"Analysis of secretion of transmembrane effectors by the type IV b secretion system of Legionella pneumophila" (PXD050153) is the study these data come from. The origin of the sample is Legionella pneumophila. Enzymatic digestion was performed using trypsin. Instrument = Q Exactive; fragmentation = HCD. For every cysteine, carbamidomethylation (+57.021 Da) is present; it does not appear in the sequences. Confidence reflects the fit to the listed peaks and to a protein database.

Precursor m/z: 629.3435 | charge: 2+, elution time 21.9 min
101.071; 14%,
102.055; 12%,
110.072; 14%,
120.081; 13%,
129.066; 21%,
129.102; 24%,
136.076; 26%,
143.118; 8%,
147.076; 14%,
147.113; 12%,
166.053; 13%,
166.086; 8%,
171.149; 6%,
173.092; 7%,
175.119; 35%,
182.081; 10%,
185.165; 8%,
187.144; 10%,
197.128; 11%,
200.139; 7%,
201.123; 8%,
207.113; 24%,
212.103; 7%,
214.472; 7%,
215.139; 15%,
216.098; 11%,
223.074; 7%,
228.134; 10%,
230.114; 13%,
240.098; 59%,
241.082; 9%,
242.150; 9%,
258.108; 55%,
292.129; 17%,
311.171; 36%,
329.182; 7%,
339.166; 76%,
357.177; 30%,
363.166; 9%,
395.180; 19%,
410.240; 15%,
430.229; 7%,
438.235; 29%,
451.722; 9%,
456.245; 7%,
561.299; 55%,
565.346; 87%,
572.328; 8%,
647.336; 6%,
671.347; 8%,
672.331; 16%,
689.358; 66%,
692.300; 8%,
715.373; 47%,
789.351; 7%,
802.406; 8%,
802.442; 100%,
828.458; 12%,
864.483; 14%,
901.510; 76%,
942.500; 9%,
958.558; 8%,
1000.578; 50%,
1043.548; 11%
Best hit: EQVVIQGTLDR - very high
PTMs: none
Cleavages seen: 6 of 10
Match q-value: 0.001
Precursor neutral mass: 1256.672 Da
Order not fixed by the main ion series: E1-Q2, G7-D10
Annotated peaks: 175.119 [y1 +R]; 561.299 [y5]; 689.358 [y6 +Q]; 802.442 [y7 +I]; 901.510 [y8 +V]; 1000.578 [y9 +V]; 258.108 [b2 +EQ]; 357.177 [b3 +V]; 456.245 [b4 +V]; 671.347 [y6-18]; 672.331 [y6-17]; 240.098 [b2-18]; 241.082 [b2-17]; 339.166 [b3-18]; 438.235 [b4-18]; 102.055 [a1]; 230.114 [a2]; 329.182 [a3]; 187.144 [int(TL-28)]; 197.128 [int(TL-18)]; 200.139 [int(QV-28)]; 215.139 [int(TL)]; 228.134 [int(QV)]; 242.150 [int(IQ)]; 101.071 [Imm-Q]